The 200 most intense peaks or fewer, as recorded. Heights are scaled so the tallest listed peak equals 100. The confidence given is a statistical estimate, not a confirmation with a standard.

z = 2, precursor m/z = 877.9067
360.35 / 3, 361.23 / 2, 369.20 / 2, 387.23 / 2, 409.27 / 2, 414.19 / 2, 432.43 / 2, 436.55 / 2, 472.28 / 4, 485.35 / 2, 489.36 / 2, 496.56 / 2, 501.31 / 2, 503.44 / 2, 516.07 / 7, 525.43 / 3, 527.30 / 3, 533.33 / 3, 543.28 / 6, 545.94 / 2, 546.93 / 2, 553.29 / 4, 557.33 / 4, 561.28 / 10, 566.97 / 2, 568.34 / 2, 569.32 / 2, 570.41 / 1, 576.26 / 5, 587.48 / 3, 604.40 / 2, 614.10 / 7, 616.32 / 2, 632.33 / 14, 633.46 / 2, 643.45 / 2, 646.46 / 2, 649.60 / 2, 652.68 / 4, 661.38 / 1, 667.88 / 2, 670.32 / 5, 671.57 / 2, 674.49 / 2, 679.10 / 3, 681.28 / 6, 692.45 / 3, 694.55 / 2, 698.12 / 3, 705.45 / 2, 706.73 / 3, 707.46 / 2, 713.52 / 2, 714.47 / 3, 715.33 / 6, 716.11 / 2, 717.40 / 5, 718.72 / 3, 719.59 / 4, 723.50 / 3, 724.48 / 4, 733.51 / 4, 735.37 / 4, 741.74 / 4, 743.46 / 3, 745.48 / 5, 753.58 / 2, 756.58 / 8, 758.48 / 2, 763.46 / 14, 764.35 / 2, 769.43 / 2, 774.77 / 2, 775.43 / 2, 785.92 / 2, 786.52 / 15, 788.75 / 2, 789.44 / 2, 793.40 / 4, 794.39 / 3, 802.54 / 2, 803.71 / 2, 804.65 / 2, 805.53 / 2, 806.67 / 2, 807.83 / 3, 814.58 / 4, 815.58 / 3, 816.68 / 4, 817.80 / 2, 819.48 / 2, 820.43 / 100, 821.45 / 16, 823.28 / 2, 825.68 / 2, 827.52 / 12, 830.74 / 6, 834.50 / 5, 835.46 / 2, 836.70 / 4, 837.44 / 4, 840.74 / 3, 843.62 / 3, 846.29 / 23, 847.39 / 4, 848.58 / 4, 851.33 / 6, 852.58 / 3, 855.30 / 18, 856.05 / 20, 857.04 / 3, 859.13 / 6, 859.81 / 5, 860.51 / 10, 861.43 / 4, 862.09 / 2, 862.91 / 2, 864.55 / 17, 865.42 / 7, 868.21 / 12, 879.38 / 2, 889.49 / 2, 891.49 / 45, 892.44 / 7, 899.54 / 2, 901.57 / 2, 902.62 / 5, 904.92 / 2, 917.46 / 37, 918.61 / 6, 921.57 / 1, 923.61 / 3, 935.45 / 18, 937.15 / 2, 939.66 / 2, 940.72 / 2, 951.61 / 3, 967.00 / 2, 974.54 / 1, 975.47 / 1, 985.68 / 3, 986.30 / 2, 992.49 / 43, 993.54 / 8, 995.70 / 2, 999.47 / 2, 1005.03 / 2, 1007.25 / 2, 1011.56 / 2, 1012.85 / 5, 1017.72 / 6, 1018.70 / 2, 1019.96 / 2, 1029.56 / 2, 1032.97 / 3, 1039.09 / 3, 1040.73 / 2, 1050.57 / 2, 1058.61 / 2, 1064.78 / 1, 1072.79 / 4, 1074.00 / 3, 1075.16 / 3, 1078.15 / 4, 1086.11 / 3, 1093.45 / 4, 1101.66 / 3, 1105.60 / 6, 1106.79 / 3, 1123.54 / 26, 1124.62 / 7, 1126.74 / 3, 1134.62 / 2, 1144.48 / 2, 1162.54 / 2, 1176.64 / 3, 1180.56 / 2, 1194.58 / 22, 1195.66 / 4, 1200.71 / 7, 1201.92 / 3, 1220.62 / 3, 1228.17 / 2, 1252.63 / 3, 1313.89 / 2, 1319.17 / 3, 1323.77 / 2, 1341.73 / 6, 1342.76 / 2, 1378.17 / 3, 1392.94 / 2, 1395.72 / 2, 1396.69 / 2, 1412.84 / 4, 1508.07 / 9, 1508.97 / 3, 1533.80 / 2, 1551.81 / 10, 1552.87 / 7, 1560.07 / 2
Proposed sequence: AAAEAFAMTAPM(ox)SEGVGK, high
Monoisotopic mass: 1753.8015 Da | Share of listed intensity explained: 47% | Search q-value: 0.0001 | Protein match: Manganese/iron superoxide dismutase C-terminal domain-containing protein (Tb04.26G5.610, Q585I1) | Position in protein: 225-242 | Order not fixed by the main ion series: A1-A5, P11-M12, S13-E14, G15-V16, G17-K18
Assignments: 820.43 y_8, 891.49 y_9, 992.49 y_10, 917.46 b_10-18, 1123.54 y_11, 846.29 b_9-18, 1194.58 y_12, 935.45 b_10, 864.55 b_9, 821.45 y_8 M+1, 763.46 b_8, 632.33 b_7, 1551.81 b_16, 561.28 b_6, 993.54 y_10 M+1, 1552.87 b_16 M+1, 892.44 y_9 M+1, 1124.62 y_11 M+1, 865.42 b_9 M+1, 1341.73 y_13, 918.61 b_10-18 M+1, 543.28 b_6-18, 576.26 y_6, 472.28 y_5-17, 847.39 b_9-18 M+1, 735.37 a_8, 1195.66 y_12 M+1, 360.35 y_4, 533.33 a_6, 414.19 b_5, 1342.76 y_13 M+1, 633.46 b_7 M+1, 764.35 b_8 M+1

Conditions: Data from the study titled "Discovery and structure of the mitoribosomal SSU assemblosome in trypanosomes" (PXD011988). Organism: Trypanosoma brucei brucei TREU927. Digestion: trypsin. Source instrument: LTQ Orbitrap Elite. The fragment scans are low resolution (about ±0.5 m/z).